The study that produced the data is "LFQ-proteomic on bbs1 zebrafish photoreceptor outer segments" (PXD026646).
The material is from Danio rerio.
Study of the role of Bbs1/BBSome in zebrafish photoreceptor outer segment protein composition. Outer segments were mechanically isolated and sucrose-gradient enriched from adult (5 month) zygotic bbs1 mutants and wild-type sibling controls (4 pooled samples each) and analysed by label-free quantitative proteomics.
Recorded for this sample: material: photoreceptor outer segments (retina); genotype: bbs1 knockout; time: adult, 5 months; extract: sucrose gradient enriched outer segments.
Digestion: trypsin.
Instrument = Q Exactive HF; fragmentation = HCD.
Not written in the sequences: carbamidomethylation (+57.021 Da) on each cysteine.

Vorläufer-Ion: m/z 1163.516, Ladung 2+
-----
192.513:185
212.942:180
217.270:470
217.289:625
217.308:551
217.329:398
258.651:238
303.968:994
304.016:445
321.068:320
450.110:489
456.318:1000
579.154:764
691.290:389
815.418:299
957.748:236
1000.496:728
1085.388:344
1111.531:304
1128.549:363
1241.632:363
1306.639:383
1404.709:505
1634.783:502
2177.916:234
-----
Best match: CCEEITEYIQGGADEDPLVK
Probability correct: 99%
Could also be: none in contention
Modifications: only the fixed ones | Molecular formula: C97H152N24O38S2 | Backbone bonds with an ion: 10 of 19 | Species: Danio rerio | Precursor neutral mass: 2325.017 Da
Fragment ions: {"y4": 456.32, "y7": 815.42, "y10": 1000.50, "y11": 1128.55, "y12": 1241.63, "y13": 1404.71, "y15": 1634.78, "b2": 321.07, "b3": 450.11, "b4": 579.15, "b8": 1085.39, "y11-NH3": 1111.53}